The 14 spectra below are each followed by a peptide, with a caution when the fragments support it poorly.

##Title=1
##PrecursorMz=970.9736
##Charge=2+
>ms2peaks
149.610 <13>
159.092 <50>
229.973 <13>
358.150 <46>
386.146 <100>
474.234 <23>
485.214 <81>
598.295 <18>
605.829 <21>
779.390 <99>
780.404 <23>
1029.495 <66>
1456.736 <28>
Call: [Formyl]-GNWVLTNVSYPGSDYIK 40%; or something else 60%
Precursor neutral mass: 1939.933 Da
Assigned peaks:
- 779.390: y7
- 1029.495: y9
- 1456.736: y13
- 386.146: b3
- 485.214: b4
- 598.295: b5
- 358.150: a3
- 159.092: W immonium

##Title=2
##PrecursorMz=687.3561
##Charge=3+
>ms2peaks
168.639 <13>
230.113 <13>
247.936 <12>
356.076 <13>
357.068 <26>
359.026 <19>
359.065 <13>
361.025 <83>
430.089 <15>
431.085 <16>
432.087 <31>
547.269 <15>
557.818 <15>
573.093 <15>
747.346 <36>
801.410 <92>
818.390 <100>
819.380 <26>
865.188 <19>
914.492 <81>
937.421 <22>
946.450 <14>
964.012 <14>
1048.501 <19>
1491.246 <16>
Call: [Formyl]-SFDKPVVIVTQAEAEAAEK 30%; or S[Formyl]FDKPVVIVTQAEAEAAEK 5%; or something else 65%
Positional isomers that this scan does not fully resolve.
Precursor neutral mass: 2059.046 Da
Assigned peaks for the leading candidate:
- 547.269: y5
- 747.346: y7
- 818.390: y8
- 946.450: y9
- 801.410: b7
- 914.492: b8
- 964.012: y18-H2O++
- 230.113: int. TQ

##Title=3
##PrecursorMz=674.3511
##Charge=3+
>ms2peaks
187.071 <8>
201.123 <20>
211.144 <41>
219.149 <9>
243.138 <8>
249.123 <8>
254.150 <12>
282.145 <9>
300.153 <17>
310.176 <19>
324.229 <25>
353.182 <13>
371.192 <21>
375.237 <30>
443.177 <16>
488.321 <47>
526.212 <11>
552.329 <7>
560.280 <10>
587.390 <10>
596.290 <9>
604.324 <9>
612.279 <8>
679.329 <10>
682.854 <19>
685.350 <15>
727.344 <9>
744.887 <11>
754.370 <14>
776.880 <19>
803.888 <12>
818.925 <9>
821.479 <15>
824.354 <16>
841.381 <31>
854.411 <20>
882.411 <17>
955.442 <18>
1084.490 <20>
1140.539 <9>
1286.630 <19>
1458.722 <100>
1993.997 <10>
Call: EGIAIGDPTEDTFSVIVTR isolated at M+1 90%
Share of listed intensity explained: 29%; Precursor neutral mass: 2020.031 Da (M+1 peak); Order taken from the database: E1-G2, I5-D7, P8-T9, E10-T12, F13-S14, V17-R19
Assigned peaks:
- 375.237: y3
- 488.321: y4
- 587.390: y5
- 821.479: y7
- 682.854: y12++
- 187.071: b2
- 300.153: b3
- 371.192: b4
- 854.411: b9
- 282.145: b3-H2O
- 353.182: b4-H2O
- 443.177: int. DPTE

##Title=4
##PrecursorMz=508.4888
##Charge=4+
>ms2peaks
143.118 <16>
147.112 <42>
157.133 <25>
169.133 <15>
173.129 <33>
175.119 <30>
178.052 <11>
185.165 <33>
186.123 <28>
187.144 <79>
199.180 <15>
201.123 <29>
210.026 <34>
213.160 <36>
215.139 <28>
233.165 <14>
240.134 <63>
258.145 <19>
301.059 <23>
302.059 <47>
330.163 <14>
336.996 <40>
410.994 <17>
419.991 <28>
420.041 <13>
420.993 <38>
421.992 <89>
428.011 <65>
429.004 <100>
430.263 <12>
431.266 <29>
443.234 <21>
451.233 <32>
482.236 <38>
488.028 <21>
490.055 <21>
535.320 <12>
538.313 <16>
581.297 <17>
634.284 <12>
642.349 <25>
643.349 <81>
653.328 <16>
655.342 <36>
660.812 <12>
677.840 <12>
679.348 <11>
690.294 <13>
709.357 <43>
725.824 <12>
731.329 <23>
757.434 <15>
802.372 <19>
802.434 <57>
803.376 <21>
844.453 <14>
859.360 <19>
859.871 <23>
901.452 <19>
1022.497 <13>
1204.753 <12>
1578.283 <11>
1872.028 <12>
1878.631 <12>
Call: [Carbamidomethyl]-VTLDAGHGDHDFGAVYSGR 30%; or something else 70%
Precursor neutral mass: 2029.926 Da
Assigned peaks:
- 175.119: y1
- 482.236: y4
- 581.297: y5
- 709.357: y7
- 258.145: b2
- 690.294: b13++
- 725.824: b14++
- 240.134: b2-H2O

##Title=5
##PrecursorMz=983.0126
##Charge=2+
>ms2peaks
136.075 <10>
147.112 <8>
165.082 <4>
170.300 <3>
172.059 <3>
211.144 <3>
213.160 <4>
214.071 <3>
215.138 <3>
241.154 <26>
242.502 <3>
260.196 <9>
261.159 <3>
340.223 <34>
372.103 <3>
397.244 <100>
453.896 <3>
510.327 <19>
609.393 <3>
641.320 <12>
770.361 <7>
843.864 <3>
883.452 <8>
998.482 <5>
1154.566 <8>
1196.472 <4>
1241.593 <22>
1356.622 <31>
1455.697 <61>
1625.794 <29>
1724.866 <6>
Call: [Formyl]-VIVGIVDSGVDIEHEDLK 90%
Share of listed intensity explained: 90%; Precursor neutral mass: 1964.011 Da; Order taken from the database: V1-I2, G9-V10, H14-D16
Assigned peaks:
- 147.112: y1
- 260.196: y2
- 641.320: y5
- 770.361: y6
- 883.452: y7
- 998.482: y8
- 1154.566: y10
- 1241.593: y11
- 1356.622: y12
- 1455.697: y13
- 1625.794: y15
- 1724.866: y16
- 241.154: b2
- 340.223: b3
- 397.244: b4
- 510.327: b5
- 609.393: b6
- 213.160: a2

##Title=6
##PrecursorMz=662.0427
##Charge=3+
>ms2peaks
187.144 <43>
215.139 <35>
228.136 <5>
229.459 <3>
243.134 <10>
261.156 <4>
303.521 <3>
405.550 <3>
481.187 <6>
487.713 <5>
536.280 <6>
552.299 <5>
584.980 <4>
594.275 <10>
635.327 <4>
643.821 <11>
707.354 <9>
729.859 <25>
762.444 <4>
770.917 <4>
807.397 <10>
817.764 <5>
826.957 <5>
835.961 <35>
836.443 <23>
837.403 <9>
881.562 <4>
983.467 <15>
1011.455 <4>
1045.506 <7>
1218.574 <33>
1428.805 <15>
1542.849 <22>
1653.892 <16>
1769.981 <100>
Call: TLVQNWNRPILIFQGGK 90%
Share of listed intensity explained: 57%; Precursor neutral mass: 1983.106 Da; Termini: one end was not made by the enzyme; Order taken from the database: T1-L2, W6-I10, F13-Q14, G15-K17
Assigned peaks:
- 261.156: y3
- 536.280: y5
- 762.444: y7
- 1428.805: y12
- 1542.849: y13
- 835.961: y14++
- 1769.981: y15
- 215.139: b2
- 1653.892: y14-NH3
- 187.144: a2
- 228.136: int. VQ

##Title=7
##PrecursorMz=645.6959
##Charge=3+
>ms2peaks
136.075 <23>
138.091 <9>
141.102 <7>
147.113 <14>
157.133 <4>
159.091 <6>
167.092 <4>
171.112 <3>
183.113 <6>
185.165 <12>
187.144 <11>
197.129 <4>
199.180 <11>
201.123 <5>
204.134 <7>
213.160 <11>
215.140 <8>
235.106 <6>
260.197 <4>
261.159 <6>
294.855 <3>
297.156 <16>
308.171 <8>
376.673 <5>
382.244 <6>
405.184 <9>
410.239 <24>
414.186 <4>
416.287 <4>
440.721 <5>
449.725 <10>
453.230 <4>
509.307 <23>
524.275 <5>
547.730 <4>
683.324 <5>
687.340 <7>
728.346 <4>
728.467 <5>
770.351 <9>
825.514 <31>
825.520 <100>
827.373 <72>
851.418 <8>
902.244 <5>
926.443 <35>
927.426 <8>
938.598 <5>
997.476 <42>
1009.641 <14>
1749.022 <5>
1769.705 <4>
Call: [Carbamidomethyl]-HILM[Oxidation]DSGVALPAQIVLGK 70%; or H[Carbamidomethyl]ILM[Oxidation]DSGVALPAQIVLGK 5%; or something else 25%
Positional isomers that this scan does not fully resolve.
Precursor neutral mass: 1934.066 Da
Assigned peaks for the leading candidate:
- 147.113: y1
- 204.134: y2
- 416.287: y4
- 728.467: y7
- 825.520: y8
- 938.598: y9
- 1009.641: y10
- 308.171: b2
- 683.324: b5
- 770.351: b6
- 827.373: b7
- 414.186: b7++
- 926.443: b8
- 997.476: b9
- 376.673: b6-H2O++
- 405.184: b7-H2O++
- 167.092: a1
- 171.112: int. VA
- 185.165: int. IV-CO
- 213.160: int. IV
- 297.156: int. PAQ
- 410.239: int. LPAQ
- 509.307: int. PAQIV

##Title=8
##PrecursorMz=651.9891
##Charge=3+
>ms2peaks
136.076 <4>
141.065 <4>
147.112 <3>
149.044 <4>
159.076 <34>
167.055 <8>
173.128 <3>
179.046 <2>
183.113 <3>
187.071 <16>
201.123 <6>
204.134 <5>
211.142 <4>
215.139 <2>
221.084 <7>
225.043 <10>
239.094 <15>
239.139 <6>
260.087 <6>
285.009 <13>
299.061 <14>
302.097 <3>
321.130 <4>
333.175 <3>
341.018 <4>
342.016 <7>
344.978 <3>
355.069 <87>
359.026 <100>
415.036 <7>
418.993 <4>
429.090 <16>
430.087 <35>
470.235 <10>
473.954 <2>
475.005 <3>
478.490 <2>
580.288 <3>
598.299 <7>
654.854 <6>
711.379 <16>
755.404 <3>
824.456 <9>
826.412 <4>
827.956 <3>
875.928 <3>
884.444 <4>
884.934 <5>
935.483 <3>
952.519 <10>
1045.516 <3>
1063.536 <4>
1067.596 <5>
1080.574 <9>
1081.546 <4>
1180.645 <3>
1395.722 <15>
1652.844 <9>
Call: N[Deamidated]ADGSISEVQQLIQHEGK 95%
Share of listed intensity explained: 30%; Precursor neutral mass: 1952.945 Da; Order taken from the database: N1-A2, G4-I6, E8-V9
Assigned peaks:
- 147.112: y1
- 204.134: y2
- 333.175: y3
- 470.235: y4
- 598.299: y5
- 711.379: y6
- 824.456: y7
- 952.519: y8
- 1080.574: y9
- 654.854: y11++
- 1395.722: y12
- 1652.844: y15
- 884.444: y16++
- 187.071: b2
- 302.097: b3
- 580.288: y5-H2O
- 935.483: y8-NH3
- 1063.536: y9-NH3
- 159.076: a2
- 260.087: int. DGS

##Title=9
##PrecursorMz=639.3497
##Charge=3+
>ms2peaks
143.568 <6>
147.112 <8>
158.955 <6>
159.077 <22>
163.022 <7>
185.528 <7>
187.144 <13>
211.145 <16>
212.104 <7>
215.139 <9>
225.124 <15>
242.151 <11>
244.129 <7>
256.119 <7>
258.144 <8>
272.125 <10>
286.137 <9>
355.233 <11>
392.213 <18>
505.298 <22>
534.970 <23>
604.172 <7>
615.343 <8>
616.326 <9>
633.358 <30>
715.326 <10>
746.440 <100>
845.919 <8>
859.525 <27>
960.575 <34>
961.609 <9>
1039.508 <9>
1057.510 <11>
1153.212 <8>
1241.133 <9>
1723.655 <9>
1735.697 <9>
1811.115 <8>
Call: SAN[Deamidated]GVLN[Deamidated]GLQTLLQISSAK 90%
Share of listed intensity explained: 66%; Precursor neutral mass: 1915.027 Da; Order taken from the database: S1-A2, N3-G8, L9-Q10, S16-A18
Assigned peaks:
- 147.112: y1
- 392.213: y4
- 505.298: y5
- 633.358: y6
- 746.440: y7
- 859.525: y8
- 960.575: y9
- 159.077: b2
- 715.326: b8
- 1057.510: b11
- 615.343: y6-H2O
- 616.326: y6-NH3
- 1039.508: b11-H2O
- 187.144: int. TL-CO
- 215.139: int. TL
- 242.151: int. LQ
- 272.125: int. N[Deamidated]GV
- 355.233: int. LLQ

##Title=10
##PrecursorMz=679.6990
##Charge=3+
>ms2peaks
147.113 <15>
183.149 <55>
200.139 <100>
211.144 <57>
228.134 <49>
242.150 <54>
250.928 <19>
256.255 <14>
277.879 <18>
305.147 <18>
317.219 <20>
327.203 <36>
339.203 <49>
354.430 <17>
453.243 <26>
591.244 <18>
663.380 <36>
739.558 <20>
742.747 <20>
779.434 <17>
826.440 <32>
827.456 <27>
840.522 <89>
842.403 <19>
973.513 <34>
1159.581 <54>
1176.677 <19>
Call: [Carbamidomethyl]-AVVPIQNVDAFYQAFGIK 70%; or something else 30%
Precursor neutral mass: 2036.075 Da
Assigned peaks:
- 147.113: y1
- 317.219: y3
- 663.380: y6
- 826.440: y7
- 973.513: y8
- 1159.581: y10
- 228.134: b2
- 327.203: b3
- 779.434: b7
- 200.139: a2
- 183.149: int. PI-CO
- 211.144: int. PI
- 242.150: int. IQ
- 339.203: int. PIQ
- 453.243: int. PIQN

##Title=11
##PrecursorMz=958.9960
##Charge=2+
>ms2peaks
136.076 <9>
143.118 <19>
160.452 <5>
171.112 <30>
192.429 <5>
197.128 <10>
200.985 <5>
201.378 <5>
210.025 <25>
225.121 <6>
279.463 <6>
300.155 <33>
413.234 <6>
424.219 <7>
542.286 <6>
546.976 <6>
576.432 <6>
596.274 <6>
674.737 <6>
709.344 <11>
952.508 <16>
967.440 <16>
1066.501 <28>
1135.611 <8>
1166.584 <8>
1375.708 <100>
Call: AVELEPLVVEELGD[Carbamidomethyl]YGK 25%; or AVELEPLVVEELGDYGK[Carbamidomethyl] 20%; or something else 55%
Positional isomers that this scan does not fully resolve.
Precursor neutral mass: 1915.977 Da
Assigned peaks for the leading candidate:
- 596.274: y5
- 709.344: y6
- 967.440: y8
- 1066.501: y9
- 1375.708: y12
- 171.112: b2
- 300.155: b3
- 413.234: b4
- 542.286: b5
- 143.118: a2
- 136.076: Y immonium

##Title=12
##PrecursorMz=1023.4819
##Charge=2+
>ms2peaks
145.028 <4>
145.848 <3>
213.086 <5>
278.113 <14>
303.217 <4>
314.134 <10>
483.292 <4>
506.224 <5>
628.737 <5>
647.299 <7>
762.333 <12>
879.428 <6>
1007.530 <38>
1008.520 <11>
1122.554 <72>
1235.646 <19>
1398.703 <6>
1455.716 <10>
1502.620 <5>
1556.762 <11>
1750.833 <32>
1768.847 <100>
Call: YNPDTGYLN[Deamidated]GEQYNIRK 98%
Share of listed intensity explained: 84%; Precursor neutral mass: 2044.949 Da; Order taken from the database: Y1-N2, P3-D4, G10-I15, R16-K17
Assigned peaks:
- 303.217: y2
- 1007.530: y8
- 1122.554: y9
- 1235.646: y10
- 1398.703: y11
- 1455.716: y12
- 1556.762: y13
- 1768.847: y15
- 278.113: b2
- 1750.833: y15-H2O
- 213.086: int. PD
- 314.134: int. PDT

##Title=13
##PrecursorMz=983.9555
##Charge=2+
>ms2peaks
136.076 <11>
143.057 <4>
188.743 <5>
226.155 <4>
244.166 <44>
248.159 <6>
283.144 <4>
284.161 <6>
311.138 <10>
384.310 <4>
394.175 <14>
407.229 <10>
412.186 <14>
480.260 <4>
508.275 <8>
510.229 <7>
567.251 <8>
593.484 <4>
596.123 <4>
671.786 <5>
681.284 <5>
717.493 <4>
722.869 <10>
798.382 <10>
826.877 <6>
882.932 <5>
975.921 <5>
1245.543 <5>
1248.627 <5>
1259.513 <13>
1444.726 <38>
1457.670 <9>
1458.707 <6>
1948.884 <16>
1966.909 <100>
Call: N[Deamidated]SIGHGYEDEGVTVTYPK 80%; or something else 20%
Precursor neutral mass: 1965.896 Da
Assigned peaks:
- 244.166: y2
- 407.229: y3
- 508.275: y4
- 1457.670: y13
- 882.932: y16++
- 510.229: b5
- 567.251: b6
- 1259.513: b12
- 226.155: y2-H2O
- 671.786: b13-H2O++
- 1966.909: prec
- 136.076: Y immonium

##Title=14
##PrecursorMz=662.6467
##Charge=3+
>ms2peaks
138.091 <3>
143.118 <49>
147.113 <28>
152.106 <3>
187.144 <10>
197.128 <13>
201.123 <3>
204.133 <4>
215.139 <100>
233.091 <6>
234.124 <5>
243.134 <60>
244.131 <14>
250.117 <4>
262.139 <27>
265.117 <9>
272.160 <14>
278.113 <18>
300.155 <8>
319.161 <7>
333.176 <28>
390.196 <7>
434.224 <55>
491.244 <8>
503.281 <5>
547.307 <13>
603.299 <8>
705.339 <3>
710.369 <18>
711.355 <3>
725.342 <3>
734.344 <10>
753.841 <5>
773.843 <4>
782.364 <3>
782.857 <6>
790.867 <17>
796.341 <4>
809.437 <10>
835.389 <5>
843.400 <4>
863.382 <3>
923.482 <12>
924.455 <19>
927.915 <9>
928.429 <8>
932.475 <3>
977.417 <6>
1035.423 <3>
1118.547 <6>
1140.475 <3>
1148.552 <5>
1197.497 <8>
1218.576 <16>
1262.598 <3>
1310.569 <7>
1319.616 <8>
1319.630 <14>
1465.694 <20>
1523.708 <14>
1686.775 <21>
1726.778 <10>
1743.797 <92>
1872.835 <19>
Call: unassigned
Precursor neutral mass: 1984.918 Da

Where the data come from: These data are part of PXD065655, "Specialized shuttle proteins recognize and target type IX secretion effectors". This one is from Flavobacterium johnsoniae. Cleaved with trypsin. Instrument = Q Exactive Plus. Fragment peaks have been charge-reduced to 1+ wherever their charge could be determined.